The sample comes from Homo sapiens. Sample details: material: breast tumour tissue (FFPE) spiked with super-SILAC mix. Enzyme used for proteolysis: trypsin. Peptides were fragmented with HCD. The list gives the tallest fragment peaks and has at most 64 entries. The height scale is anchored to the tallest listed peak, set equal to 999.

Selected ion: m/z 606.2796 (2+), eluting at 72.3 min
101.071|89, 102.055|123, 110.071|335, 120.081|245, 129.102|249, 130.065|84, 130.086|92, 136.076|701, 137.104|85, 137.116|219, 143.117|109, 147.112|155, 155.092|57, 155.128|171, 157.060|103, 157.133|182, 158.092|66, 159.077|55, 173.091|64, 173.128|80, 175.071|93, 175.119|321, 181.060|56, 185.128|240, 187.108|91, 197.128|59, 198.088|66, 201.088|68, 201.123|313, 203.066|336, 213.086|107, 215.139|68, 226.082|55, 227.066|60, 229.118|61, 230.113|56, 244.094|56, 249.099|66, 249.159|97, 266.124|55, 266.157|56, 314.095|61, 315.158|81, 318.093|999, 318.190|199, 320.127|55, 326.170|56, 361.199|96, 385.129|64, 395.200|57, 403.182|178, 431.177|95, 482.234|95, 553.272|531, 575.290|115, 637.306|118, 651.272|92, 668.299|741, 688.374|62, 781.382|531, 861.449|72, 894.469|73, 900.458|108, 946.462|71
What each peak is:
175.119: y(1)+
395.200: y(3)+
482.234: y(4)+
553.272: y(5)+
668.299: y(6)+
781.382: y(7)+
894.469: y(8)+
203.066: b(2)+
318.093: b(3)+
431.177: b(4)+
158.092: y(1)-NH3+
651.272: y(6)-NH3+
175.071: a(2)+
403.182: a(4)+
159.077: int(AS)
201.123: int(DI-CO)
229.118: int(DI)
136.076: imm(Y)
Putative peptide: SDDIIN[Deamidated]ASGYR (very high)
Mods: deamidation on N6
Theoretical neutral mass: 1210.5466 Da
Error: -1.6 ppm
Share of listed intensity explained: 52%
Cleavages seen: 8 of 10
From protein: Acyl-coenzyme A synthetase ACSM1, mitochondrial (ACSM1, Q08AH1)
Position in protein: 468-478
Precursor neutral mass: 1210.545 Da